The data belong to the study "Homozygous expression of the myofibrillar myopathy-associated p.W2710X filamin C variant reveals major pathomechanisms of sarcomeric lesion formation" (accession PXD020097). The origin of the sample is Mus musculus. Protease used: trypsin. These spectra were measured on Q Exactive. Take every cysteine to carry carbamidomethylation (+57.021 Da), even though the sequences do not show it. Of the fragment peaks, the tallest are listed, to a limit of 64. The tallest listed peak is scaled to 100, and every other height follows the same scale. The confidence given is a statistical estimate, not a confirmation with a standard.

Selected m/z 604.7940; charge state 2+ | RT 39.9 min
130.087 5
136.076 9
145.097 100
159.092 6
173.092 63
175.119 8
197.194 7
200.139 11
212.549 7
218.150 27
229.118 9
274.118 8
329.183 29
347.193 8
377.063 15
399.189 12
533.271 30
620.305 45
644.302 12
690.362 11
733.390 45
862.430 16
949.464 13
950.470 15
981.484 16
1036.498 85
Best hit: TASSELSWEAK
Chance of being right: 0.99
Competing matches: n/a
PTMs: none; Intensity explained: 80%; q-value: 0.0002; Precursor neutral mass: 1207.573 Da; Termini: one end was not made by the enzyme
Explained peaks:
145.097: a2
1036.498: y9
173.092: b2
620.305: y5
733.390: y6
533.271: y4
329.183: y3-H2O
218.150: y2
862.430: y7
949.464: y8
200.139: y2-H2O
347.193: y3
274.118: SW internal
159.092: imm(W)
130.087: y1-NH3